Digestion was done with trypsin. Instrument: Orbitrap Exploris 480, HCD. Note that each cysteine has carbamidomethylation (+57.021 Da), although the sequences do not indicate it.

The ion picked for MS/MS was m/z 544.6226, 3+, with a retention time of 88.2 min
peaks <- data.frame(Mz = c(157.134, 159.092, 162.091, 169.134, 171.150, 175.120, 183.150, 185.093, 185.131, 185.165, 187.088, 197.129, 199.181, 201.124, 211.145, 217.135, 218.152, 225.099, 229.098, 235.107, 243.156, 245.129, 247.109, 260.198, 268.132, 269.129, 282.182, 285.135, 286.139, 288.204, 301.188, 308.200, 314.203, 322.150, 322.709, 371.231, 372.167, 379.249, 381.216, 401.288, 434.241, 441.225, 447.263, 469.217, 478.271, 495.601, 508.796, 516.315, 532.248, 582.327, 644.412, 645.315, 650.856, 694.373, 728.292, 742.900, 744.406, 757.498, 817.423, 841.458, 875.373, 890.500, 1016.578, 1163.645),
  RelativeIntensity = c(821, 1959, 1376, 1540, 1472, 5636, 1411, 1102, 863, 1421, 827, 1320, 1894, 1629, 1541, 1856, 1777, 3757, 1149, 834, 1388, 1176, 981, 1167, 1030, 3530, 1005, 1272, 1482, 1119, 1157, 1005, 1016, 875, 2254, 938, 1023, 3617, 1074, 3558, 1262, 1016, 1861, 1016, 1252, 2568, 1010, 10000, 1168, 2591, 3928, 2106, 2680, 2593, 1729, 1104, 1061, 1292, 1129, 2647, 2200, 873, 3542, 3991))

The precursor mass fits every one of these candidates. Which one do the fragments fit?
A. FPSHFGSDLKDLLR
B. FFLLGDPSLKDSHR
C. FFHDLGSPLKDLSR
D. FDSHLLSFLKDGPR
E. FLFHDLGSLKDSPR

Answer A: FPSHFGSDLKDLLR. Per candidate, the matched b and y ions number 18 for A, 2 for B, 2 for C, 2 for D and 2 for E.

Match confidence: very high
Ions assigned: y4 516.315 | y1 175.120 | y10 1163.645 | y5 644.412 | int(SH) 225.099 | y6^2+ 379.249 | y3 401.288 | y9 1016.578 | y11^2+ 650.856 | y12^2+ 694.373 | y10^2+ 582.327 | y13^3+ 495.601 | y5^2+ 322.709 | b8 875.373 | a2 217.135 | y6 757.498 | int(HF) 285.135 | y11^3+ 434.241 | b2 245.129 | y2 288.204 | y13^2+ 742.900 | int(PS) 185.093 | int(SHF) 372.167 | a4 441.225 | b4 469.217 | y9^2+ 508.796 | int(PSH) 322.150